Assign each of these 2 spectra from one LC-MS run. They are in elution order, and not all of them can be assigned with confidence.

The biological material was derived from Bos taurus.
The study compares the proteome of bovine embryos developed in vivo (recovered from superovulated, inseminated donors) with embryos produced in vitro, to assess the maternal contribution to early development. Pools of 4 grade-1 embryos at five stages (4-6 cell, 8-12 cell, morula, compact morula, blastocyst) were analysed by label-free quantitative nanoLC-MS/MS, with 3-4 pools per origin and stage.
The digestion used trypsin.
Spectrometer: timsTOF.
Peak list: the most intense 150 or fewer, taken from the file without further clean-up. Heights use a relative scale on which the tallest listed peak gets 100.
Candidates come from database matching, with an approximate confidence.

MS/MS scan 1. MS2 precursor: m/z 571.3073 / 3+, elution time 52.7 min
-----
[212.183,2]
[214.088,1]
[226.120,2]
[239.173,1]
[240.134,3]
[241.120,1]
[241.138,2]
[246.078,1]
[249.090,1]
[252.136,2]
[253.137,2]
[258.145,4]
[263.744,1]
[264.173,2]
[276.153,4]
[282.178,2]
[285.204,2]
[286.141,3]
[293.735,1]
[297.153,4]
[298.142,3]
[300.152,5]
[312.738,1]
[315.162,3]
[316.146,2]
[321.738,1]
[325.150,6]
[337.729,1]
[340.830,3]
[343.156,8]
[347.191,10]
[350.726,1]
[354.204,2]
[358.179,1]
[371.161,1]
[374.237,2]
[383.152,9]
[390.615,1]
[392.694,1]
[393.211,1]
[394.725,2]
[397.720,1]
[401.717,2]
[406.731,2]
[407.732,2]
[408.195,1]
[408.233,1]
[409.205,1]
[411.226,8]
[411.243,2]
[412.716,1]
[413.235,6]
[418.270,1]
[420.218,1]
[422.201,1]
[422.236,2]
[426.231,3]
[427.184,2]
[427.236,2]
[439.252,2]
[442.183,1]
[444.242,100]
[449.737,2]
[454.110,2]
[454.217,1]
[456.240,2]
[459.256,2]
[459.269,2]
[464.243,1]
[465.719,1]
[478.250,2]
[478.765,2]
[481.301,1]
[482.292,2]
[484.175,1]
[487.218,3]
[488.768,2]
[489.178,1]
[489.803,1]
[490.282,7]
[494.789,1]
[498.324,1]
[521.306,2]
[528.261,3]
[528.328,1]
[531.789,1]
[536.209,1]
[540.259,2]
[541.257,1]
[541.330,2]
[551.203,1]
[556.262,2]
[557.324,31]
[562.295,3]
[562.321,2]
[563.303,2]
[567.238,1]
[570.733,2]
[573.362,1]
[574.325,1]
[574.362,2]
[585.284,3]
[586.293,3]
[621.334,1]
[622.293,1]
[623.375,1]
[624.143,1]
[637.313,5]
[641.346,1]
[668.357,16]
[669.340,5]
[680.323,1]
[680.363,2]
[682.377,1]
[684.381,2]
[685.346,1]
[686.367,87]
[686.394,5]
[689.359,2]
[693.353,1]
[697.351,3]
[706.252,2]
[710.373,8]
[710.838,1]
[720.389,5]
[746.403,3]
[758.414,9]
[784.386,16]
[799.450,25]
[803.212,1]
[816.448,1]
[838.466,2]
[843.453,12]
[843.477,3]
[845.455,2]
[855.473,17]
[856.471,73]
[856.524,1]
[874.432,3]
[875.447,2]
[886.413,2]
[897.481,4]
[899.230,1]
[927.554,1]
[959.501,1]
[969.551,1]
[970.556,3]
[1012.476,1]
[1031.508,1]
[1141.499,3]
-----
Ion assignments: none
Candidate sequences: not identified

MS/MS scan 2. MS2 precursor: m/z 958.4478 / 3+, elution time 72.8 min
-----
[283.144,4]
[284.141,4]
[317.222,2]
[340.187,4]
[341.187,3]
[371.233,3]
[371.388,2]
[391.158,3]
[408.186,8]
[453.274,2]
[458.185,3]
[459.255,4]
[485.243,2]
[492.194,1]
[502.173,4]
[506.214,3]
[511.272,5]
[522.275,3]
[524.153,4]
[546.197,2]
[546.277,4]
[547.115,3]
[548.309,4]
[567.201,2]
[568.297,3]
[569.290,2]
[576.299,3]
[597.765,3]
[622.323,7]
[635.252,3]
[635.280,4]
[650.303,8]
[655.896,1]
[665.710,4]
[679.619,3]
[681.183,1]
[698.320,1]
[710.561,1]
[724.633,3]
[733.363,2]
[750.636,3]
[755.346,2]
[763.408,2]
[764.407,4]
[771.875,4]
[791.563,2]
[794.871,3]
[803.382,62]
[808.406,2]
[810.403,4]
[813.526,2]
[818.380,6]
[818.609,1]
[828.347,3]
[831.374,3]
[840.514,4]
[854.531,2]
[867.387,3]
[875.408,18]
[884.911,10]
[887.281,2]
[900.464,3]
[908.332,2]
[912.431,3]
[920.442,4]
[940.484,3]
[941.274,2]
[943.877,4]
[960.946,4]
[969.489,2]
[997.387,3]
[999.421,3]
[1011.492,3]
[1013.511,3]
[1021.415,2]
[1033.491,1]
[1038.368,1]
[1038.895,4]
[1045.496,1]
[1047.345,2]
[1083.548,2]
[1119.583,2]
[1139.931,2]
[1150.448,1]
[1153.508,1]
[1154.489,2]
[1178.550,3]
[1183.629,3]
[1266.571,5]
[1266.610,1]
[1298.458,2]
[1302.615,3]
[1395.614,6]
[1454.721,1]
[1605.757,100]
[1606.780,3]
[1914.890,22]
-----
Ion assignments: none
Candidate sequences: no peptide assigned